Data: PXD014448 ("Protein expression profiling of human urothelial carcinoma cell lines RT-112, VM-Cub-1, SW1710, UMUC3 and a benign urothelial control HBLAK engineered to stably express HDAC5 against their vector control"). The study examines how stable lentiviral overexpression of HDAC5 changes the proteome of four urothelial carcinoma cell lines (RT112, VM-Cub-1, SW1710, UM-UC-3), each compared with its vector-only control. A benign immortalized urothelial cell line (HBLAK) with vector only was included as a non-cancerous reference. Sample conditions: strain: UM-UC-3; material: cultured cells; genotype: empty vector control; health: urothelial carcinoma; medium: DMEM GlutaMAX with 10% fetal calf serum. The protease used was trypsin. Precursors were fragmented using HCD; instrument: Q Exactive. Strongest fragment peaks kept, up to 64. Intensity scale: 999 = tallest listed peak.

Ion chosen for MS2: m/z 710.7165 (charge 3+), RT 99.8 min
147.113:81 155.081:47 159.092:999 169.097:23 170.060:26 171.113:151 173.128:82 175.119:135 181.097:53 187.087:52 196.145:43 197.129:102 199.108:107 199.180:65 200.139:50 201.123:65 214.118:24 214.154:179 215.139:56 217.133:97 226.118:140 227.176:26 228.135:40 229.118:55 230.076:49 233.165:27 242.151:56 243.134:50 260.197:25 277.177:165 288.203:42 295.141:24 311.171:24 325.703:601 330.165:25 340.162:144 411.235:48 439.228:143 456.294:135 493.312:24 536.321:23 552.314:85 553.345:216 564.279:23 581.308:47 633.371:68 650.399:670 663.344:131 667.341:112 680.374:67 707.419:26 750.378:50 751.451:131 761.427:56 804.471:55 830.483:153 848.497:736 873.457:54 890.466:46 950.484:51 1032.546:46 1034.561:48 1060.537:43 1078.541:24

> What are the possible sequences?
QLPQNVLDTSWPTPPPALR [0.99]

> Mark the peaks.
159.092  imm W
169.097  int PA
171.113  int PT-28
175.119  y(1)
181.097  int PT-18
199.108  int PT
201.123  int LD-28
214.118  int NV
214.154  a(2)
226.118  int PQ
229.118  int LD
242.151  b(2)
277.177  y(5)(2+)
288.203  y(2)
325.703  y(6)(2+)
330.165  int LDT
340.162  int PQN
439.228  int PQNV
456.294  y(4)
536.321  y(5)-17
552.314  int PQNVL
553.345  y(5)
564.279  b(5)-17
581.308  b(5)
633.371  y(6)-17
650.399  y(6)
663.344  b(6)-17
667.341  int PQNVLD
680.374  b(6)
751.451  y(7)
830.483  y(8)-18
848.497  y(8)
890.466  b(8)-18

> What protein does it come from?
Unconventional myosin-Ic (MYO1C, O00159), residues 823 to 841.

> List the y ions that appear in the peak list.
y1, y2, y4, y5, y6, y7 and y8.